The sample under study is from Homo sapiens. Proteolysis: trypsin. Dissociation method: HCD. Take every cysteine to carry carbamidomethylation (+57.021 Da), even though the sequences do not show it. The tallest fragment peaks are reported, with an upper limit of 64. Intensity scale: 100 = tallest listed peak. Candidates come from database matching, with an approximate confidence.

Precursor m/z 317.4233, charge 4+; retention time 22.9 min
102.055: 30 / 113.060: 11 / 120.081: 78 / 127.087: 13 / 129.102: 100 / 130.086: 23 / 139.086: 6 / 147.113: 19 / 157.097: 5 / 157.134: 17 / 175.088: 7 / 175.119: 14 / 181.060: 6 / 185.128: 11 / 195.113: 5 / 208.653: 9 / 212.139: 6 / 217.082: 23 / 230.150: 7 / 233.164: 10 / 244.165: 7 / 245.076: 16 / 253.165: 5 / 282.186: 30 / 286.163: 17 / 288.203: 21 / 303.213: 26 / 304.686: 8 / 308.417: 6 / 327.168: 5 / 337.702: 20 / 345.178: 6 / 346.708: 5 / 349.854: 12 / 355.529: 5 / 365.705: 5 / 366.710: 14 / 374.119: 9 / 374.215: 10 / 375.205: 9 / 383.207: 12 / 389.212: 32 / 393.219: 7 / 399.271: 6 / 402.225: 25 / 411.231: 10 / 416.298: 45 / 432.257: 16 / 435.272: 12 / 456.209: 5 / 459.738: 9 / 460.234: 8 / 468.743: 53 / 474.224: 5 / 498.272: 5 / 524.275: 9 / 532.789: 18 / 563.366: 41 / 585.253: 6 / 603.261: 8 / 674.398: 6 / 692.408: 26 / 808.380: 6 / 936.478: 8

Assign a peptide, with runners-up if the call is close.
#1 TTKDEEFIRK - 99%

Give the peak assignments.
147.113 → y_1+ +K
303.213 → y_2+ +R
416.298 → y_3+ +I
208.653 → y_3++
563.366 → y_4+ +F
282.186 → y_4++
692.408 → y_5+ +E
346.708 → y_5++
411.231 → y_6++ +E
936.478 → y_7+ +D
468.743 → y_7++
532.789 → y_8++ +K
355.529 → y_8+++
389.212 → y_9+++ +T
129.102 → y_1-H2O+
130.086 → y_1-NH3+
399.271 → y_3-NH3+
674.398 → y_5-H2O+
337.702 → y_5-H2O++
402.225 → y_6-H2O++
459.738 → y_7-H2O++
460.234 → y_7-NH3++
524.275 → y_8-NH3++
157.097 → b_3-H2O++
474.224 → b_8-NH3++
212.139 → internal-TK-H2O
217.082 → internal-DE-CO
230.150 → internal-TK
245.076 → internal-DE
327.168 → internal-TKD-H2O
345.178 → internal-TKD
374.119 → internal-DEE
102.055 → imm(E)
120.081 → imm(F)

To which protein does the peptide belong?
Transcription initiation factor TFIID subunit 1 (TAF1, P21675), residues 1220 to 1229.